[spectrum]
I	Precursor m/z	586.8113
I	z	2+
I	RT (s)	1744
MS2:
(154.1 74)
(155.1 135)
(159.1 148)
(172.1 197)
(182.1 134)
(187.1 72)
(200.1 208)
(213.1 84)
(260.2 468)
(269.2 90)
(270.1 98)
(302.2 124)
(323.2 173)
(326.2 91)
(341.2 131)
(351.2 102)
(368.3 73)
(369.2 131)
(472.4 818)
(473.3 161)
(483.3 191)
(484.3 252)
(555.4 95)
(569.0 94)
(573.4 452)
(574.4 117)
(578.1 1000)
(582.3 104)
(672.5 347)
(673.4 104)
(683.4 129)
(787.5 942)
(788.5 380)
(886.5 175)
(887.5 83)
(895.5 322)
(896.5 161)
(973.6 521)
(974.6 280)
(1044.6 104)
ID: QASVDVTPDLK
Certainty: 0.99
Alternative assignments: none in contention
Modified residues: none
Elemental formula: C50H85N13O19
Theoretical neutral mass: 1171.6085 Da
Bond coverage: 8 of 10
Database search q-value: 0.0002
Precursor neutral mass: 1171.608 Da
Identified fragments:
ion	m/z
y2	260.2
y4	472.4
y5	573.4
y6	672.5
y7	787.5
y8	886.5
y9	973.6
y10	1044.6
b2	200.1
y5-H2O	555.4
b2-H2O	182.1
b3-H2O	269.2
b3-NH3	270.1
b4-H2O	368.3
b4-NH3	369.2
b5-H2O	483.3
b5-NH3	484.3
b6-H2O	582.3
b7-H2O	683.4
b9-H2O	895.5
a2	172.1
precursor-H2O²⁺	578.1
y4 M+1	473.3
y5 M+1	574.4
y6 M+1	673.4
y7 M+1	788.5
y8 M+1	887.5
y9 M+1	974.6

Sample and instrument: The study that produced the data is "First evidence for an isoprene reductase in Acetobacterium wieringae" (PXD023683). Experimental condition: organism: enrichment culture (Acetobacterium wieringae and Comamonas sp.); material: cells; medium: H2/bicarbonate minimal medium; treatment: isoprene; time: 10 days. Protease: trypsin. Instrument: Orbitrap Fusion Lumos; fragmentation: HCD. Fragment m/z values are accurate only to about 0.5.